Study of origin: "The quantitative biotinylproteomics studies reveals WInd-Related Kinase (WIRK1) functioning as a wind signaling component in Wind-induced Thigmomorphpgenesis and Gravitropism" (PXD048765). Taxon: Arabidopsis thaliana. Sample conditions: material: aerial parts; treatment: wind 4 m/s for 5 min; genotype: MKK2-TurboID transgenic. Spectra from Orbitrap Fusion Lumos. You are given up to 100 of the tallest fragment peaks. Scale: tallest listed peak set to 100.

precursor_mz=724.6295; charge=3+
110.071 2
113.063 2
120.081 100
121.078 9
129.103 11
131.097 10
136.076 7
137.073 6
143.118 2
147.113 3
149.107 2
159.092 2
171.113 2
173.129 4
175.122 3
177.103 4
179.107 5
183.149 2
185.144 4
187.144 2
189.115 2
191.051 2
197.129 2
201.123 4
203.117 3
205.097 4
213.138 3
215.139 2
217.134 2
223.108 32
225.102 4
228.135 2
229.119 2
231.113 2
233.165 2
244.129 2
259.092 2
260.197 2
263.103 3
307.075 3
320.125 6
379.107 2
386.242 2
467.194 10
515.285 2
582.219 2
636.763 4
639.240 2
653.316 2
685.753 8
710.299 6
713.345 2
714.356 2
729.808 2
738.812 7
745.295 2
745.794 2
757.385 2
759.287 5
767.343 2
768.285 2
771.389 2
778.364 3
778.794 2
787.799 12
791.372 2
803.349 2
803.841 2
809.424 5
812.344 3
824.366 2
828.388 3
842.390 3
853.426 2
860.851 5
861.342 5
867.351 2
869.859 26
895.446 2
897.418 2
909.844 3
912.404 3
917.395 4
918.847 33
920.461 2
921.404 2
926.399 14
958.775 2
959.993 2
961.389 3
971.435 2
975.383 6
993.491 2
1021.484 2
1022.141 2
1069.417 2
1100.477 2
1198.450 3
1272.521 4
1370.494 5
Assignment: KKEES[+79.9663]EEEEGDFGFDLFG
Confidence: firm, 99%
Modifications: phosphorylation on S5
Formula: C92H131N20O39P
Mass error: +2.2 ppm
Explained intensity: 67%
Residues whose order the peaks leave open: S5-E8, F17-G18
Annotation: immonium F = 120.081 | b2²⁺ = 129.103 | internal DL-CO = 201.123 | y2-H2O = 205.097 | y2 = 223.108 | internal DL = 229.119 | internal EE = 259.092 | internal DF = 263.103 | internal GDF = 320.125 | b3 = 386.242 | internal DFGF = 467.194 | b4 = 515.285 | b11-H3PO4²⁺ = 636.763 | y16³⁺ = 639.240 | b11²⁺ = 685.753 | b12-H3PO4²⁺ = 710.299 | b6-H3PO4 = 713.345 | b13-H3PO4²⁺ = 738.812 | b12²⁺ = 759.287 | b13-H2O²⁺ = 778.794 | b13²⁺ = 787.799 | b14-H3PO4²⁺ = 812.344 | b7-H3PO4 = 842.390 | b14²⁺ = 861.342 | b15-H3PO4²⁺ = 869.859 | b15-H2O²⁺ = 909.844 | y8 = 917.395 | b15²⁺ = 918.847 | b16-H3PO4²⁺ = 926.399 | b8-H3PO4 = 971.435 | b16²⁺ = 975.383 | b8 = 1069.417 | b9-H3PO4 = 1100.477 | b9 = 1198.450 | b11-H3PO4 = 1272.521 | b11 = 1370.494